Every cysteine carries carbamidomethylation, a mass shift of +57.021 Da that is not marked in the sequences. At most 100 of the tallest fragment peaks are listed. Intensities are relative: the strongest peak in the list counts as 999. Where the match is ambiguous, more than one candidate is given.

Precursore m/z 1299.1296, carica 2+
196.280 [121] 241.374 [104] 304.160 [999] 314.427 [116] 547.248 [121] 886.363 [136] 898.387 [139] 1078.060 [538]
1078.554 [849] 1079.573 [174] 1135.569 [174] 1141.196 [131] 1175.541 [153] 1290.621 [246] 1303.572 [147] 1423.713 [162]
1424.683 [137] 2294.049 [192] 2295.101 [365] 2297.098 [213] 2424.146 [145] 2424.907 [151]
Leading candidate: [Gln->pyro-Glu]-QTDDLRGEIAVLEATVQNNQDER
Estimated confidence: 0.90
Competing matches: -
Molecular formula: C106H173N33O43
Monoisotopic mass: 2596.2365 Da
Precursor error: +3.1 ppm
Explained intensity: 67%
Backbone bonds with an ion: 7 of 22
Taxon: Homo sapiens
Neutral mass: 2596.245 Da
Order taken from the database: Q1-D3, L5-E8, I9-L12, A14-N19, Q20-D21, E22-R23
Matched peaks: 304.160 is y2, 547.248 is y4, 1303.572 is y11, 1078.060 is y19 2+, 1135.569 is y20 2+, 898.387 is b8, 1423.713 is b13, 2294.049 is b21, 886.363 is y7-NH3, 1290.621 is p-NH3 2+, 1078.554 is y19 2+ iso1

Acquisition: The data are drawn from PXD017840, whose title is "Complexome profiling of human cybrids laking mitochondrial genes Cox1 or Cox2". The sample material stems from Homo sapiens. Cleaved with trypsin. Setup: Q Exactive, HCD.